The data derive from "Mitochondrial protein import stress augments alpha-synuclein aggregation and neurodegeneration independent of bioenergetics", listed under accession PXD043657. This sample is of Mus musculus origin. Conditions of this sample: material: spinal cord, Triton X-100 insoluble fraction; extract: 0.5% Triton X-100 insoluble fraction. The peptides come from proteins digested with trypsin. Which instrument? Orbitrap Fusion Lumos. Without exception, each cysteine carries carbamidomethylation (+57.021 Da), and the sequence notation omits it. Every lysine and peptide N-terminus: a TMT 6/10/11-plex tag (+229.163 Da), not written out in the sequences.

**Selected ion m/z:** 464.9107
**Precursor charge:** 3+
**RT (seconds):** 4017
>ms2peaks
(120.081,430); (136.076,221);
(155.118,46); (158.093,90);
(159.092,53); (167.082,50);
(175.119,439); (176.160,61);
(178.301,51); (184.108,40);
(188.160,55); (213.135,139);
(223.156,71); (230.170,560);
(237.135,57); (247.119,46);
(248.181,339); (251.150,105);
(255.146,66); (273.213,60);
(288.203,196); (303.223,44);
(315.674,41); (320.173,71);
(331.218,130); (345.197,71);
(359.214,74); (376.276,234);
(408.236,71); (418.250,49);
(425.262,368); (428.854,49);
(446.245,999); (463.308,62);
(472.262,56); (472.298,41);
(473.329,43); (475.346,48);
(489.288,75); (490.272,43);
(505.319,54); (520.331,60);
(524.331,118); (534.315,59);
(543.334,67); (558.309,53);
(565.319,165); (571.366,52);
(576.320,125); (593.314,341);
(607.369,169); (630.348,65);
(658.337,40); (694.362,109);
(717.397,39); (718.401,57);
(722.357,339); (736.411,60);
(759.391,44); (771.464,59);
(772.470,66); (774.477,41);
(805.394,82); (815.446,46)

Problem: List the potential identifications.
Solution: TDFEM[+15.9949]VHLR (99%)

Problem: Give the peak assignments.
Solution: 120.08: immonium F | 158.09: y(1)-17 | 175.12: y(1) | 213.14: y(3)^2 | 223.16: internal HL-28 | 230.17: whole tag | 237.14: internal VH | 251.15: internal HL | 288.20: y(2) | 303.22: a(1) | 331.22: b(1) | 408.24: y(3)-17 | 418.25: a(2) | 425.26: y(3) | 446.25: b(2) | 524.33: y(4) | 565.32: a(3) | 593.31: b(3) | 607.37: y(5)-64 | 694.36: a(4) | 722.36: b(4) | 736.41: y(6)-64 | 805.39: b(5)-64

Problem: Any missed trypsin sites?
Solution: Missed sites: 0.

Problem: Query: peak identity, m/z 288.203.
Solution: The ion at m/z 288.203 is y(2), corresponding to the last 2 residues (LR), charge 1+.

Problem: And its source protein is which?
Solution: Rab3 GTPase-activating protein catalytic subunit (Rab3gap1, Q80UJ7), residues 188 to 196.

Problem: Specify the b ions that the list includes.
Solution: b1, b2, b3 and b4.